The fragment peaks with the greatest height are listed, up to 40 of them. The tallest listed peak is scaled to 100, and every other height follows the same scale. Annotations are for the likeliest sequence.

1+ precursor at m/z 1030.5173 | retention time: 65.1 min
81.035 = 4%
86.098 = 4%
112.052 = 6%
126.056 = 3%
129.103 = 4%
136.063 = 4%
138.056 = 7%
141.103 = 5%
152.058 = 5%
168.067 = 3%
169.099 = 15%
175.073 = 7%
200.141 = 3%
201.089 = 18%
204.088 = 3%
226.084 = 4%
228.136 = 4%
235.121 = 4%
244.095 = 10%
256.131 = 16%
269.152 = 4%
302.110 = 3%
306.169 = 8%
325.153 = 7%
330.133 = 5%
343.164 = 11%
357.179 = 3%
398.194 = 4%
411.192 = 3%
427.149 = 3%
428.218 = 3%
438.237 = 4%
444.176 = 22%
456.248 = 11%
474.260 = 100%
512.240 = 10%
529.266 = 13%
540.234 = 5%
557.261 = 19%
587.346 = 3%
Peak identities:
- y3 +SSL, 306.169
- y5 +PA, 474.260
- y6 +I, 587.346
- b2 +AE, 201.089
- b3 +E, 330.133
- b4 +N, 444.176
- b5 +I, 557.261
- y5-H2O, 456.248
- b5-NH3, 540.234
- a5, 529.266
- PA-CO internal, 141.103
- PA internal, 169.099
- SS internal, 175.073
- NI-CO internal, 200.141
- EN-H2O internal, 226.084
- NI internal, 228.136
- EN internal, 244.095
- PAS internal, 256.131
- PASS internal, 343.164
- ENI internal, 357.179
- immonium L/I, 86.098
Possible peptides:
  AEENIPASSL - 99%
Modifications: none | Formula: C43H71N11O18 | Monoisotopic mass: 1029.4979 Da | Precursor error: +11.8 ppm | Matched intensity: 77% | Backbone bonds with an ion: 5 of 9 | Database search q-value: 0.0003 | Protein: Integrator complex subunit 6 (INTS6, Q9UL03) | Order not fixed by the main ion series: A1-E2, P6-A7, S8-L10

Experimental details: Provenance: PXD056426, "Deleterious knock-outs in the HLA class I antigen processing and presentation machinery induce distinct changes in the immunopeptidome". Sample organism: Homo sapiens. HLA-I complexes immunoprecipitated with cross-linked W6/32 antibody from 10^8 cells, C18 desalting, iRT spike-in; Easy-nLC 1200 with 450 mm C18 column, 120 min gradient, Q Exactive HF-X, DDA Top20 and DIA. Recorded for this sample: strain: HAP1; material: cultured cells; extract: HLA class I immunopeptides (W6/32 immunoprecipitation). The analysis was done without digesting the sample with a protease. Precursor fragmentation: HCD.